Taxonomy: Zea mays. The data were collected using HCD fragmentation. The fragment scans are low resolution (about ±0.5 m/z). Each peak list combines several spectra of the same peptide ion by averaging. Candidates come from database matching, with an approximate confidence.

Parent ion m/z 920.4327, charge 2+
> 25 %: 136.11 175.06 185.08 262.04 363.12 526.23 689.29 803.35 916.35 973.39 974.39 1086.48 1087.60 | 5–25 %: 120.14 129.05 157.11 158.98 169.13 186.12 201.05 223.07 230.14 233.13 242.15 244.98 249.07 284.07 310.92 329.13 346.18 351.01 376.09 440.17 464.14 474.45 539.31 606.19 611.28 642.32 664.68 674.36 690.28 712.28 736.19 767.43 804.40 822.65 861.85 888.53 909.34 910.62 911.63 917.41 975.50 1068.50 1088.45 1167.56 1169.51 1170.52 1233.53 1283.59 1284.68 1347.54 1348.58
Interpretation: LAGSYN[Deamidated]M[Oxidation]LGLNYYTSR
Reliability: 60%
Competing matches: LAGSYNM[Oxidation]LGLN[Deamidated]YYTSR, probability 40%
Source protein: 4-hydroxy-7-methoxy-3-oxo-3,4-dihydro-2H-1,4-benzoxazin-2-yl glucoside beta-D-glucosidase 1, chloroplastic (GLU1, P49235); Protein's organism: Zea mays
Fragment assignments (best match): 136.11 is Imm-Y, 157.11 is a2, 175.06 is y1, 185.08 is b2, 242.15 is b3, 262.04 is y2, 329.13 is b4, 363.12 is y3, 464.14 is a5, 526.23 is y4, 689.29 is y5, 690.28 is y5 isotope, 736.19 is b7-H2O, 803.35 is y6, 804.40 is y6 isotope, 911.63 is precursor-H2O^2, 916.35 is y7, 917.41 is y7 isotope, 973.39 is y8, 974.39 is y8 isotope, 1068.50 is y9-H2O, 1086.48 is y9, 1087.60 is y9 isotope, 1233.53 is y10, 1348.58 is y11